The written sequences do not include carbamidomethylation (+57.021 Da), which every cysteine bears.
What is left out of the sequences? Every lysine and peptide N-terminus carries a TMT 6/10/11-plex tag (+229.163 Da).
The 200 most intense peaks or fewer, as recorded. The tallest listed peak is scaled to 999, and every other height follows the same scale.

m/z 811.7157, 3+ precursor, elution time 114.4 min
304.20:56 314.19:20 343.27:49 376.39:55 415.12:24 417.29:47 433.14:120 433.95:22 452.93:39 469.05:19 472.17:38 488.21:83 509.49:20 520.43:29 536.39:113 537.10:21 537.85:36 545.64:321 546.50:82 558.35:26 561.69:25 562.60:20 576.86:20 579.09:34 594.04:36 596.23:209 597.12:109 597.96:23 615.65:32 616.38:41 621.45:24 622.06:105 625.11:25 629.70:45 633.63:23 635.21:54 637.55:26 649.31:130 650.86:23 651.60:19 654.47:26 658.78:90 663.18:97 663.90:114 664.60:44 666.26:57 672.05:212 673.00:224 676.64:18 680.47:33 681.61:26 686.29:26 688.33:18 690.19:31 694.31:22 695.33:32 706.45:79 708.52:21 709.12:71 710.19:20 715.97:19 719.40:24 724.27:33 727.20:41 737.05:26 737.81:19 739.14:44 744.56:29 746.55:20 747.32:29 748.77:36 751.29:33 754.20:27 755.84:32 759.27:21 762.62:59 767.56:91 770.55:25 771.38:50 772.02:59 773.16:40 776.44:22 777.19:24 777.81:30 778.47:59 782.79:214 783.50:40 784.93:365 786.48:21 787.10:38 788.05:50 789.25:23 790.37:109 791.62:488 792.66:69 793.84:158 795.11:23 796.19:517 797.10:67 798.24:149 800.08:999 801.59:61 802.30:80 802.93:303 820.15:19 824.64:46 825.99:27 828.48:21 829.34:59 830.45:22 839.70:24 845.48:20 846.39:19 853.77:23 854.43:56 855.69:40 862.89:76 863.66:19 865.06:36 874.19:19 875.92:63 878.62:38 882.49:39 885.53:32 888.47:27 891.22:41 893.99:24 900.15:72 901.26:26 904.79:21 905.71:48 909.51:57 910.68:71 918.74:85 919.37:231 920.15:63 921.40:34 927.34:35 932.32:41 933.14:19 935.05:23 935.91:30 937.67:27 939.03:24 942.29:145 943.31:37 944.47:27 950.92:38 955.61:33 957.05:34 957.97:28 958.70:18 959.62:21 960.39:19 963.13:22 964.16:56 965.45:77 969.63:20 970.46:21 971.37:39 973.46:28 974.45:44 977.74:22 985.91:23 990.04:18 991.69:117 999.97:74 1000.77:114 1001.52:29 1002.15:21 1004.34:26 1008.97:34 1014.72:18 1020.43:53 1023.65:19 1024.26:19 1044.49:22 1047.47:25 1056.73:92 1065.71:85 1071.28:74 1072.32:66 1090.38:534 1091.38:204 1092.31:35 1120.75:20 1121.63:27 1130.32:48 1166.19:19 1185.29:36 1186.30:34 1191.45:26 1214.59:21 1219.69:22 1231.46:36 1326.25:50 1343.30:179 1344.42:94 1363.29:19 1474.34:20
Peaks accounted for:
- 488.21: y4
- 545.64: y10 2+
- 596.23: y11 2+
- 635.21: y5
- 663.18: b10-H2O 2+
- 666.26: b4
- 672.05: b10 2+
- 777.19: y7
- 793.84: y15-H2O 2+
- 802.93: y15 2+
- 829.34: b5
- 830.45: b5 13C
- 942.29: b6
- 943.31: b6 13C
- 1065.71: b18 2+
- 1071.28: b7
- 1090.38: y10
- 1091.38: y10 13C
- 1191.45: y11
- 1343.30: b10
- 1344.42: b10 13C
Top hit: ASMM(ox)YLENGTPDTAAM(ox)ALER
Posterior probability: 50%
Also possible: ASM(ox)MYLENGTPDTAAM(ox)ALER (45%)
The doubt is over which residue is modified.
Observed mass: 2432.125 Da

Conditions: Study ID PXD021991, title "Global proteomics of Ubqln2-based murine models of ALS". The study covers Homo sapiens and Mus musculus. Sample details: material: hippocampus; tmt channels: Ubqln2 knockout and wild type littermates mixed; method: TMT10-plex SPS-MS3, Orbitrap Fusion; fraction: 4. Protease for the digest: trypsin. Spectra were acquired by CID fragmentation. Low-resolution MS/MS; allow 0.5 m/z on fragment masses.